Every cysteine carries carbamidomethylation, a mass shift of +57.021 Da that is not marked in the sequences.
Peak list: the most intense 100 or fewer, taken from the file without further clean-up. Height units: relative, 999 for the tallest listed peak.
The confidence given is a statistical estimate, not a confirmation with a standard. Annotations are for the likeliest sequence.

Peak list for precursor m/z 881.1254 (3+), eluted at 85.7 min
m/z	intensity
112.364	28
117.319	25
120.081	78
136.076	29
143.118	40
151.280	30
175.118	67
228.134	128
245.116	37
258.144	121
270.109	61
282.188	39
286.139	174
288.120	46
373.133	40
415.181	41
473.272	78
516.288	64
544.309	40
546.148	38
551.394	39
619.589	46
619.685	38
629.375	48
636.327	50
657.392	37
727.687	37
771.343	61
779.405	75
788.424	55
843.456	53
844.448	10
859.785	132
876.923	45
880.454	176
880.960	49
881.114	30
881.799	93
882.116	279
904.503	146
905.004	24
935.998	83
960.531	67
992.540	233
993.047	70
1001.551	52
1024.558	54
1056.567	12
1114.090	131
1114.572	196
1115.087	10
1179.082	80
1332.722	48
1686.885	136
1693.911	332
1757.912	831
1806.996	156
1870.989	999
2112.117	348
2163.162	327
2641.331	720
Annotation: 175.118 (y1), 779.405 (y13²⁺), 1686.885 (y14), 1757.912 (y15), 1870.989 (y16), 935.998 (y16²⁺), 992.540 (y17²⁺), 2112.117 (y18), 1056.567 (y18²⁺), 1114.090 (y19²⁺), 286.139 (b3), 415.181 (b4), 771.343 (b7), 1693.911 (y15-CH4SO), 1806.996 (y16-CH4SO), 2163.162 (y19-CH4SO), 258.144 (a3), 859.785 (p-CH4SO³⁺), 881.114 (p³⁺), 2641.331 (p), 373.133 (int(EDQ)), 993.047 (y17²⁺+i)
Leading candidate: DGLEDQLLAEVVKVERPDLEAM(ox)R
How sure: highly likely
Modifications: oxidation on M22 | Monoisotopic mass: 2640.3429 Da | Precursor mass error: +4.3 ppm | Matched intensity: 67% | Cleavages seen: 9 of 22 | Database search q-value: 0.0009 | Organism: Drosophila melanogaster

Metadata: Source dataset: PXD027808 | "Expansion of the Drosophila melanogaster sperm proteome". Sample from Drosophila melanogaster. Sperm in LDS buffer with reducing agent, 1D SDS-PAGE, in-gel trypsin digestion; nano C18 EASY-spray column, 120 min acetonitrile gradient; Q Exactive, data-dependent Top 20 MS/MS. Sample details: strain: w1118; material: sperm from seminal vesicles; time: 7 days old; medium: cornmeal medium. The peptides come from proteins digested with trypsin. Note that the instrument was Q Exactive.